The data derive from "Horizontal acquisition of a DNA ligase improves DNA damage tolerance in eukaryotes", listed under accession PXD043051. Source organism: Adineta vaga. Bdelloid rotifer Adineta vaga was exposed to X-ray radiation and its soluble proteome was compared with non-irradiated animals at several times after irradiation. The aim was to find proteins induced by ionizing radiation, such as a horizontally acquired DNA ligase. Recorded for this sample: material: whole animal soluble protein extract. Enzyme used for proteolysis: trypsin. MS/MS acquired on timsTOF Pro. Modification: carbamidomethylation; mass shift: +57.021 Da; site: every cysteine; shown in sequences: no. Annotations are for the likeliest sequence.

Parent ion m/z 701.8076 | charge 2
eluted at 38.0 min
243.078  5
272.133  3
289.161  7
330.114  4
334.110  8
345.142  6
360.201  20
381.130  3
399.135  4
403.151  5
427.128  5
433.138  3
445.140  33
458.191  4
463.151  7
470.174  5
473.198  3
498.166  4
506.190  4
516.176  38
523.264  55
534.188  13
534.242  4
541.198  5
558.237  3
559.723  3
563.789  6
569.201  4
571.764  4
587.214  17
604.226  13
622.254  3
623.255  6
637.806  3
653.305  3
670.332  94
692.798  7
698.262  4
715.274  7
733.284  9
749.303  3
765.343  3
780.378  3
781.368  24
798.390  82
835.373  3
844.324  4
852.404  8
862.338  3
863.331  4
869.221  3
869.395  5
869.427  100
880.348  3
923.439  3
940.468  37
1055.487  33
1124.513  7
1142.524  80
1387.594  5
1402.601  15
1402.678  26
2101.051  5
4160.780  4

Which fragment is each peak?
289.161 y2, 360.201 y3, 523.264 y4, 670.332 y5, 798.390 y6, 869.427 y7, 940.468 y8, 1055.487 y9, 1142.524 y10, 571.764 y10++, 463.151 b4, 534.188 b5, 733.284 b7, 880.348 b8, 272.133 y2-NH3, 653.305 y5-NH3, 781.368 y6-NH3, 852.404 y7-NH3, 923.439 y8-NH3, 1124.513 y10-H2O, 243.078 b2-H2O, 330.114 b3-H2O, 445.140 b4-H2O, 516.176 b5-H2O, 587.214 b6-H2O, 715.274 b7-H2O, 862.338 b8-H2O, 863.331 b8-NH3, 506.190 a5, 692.798 precursor-H2O++, 1402.601 precursor, 334.110 int MSD, 345.142 int SDAA

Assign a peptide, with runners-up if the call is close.
EMSDAAQFYANR [high, 99%]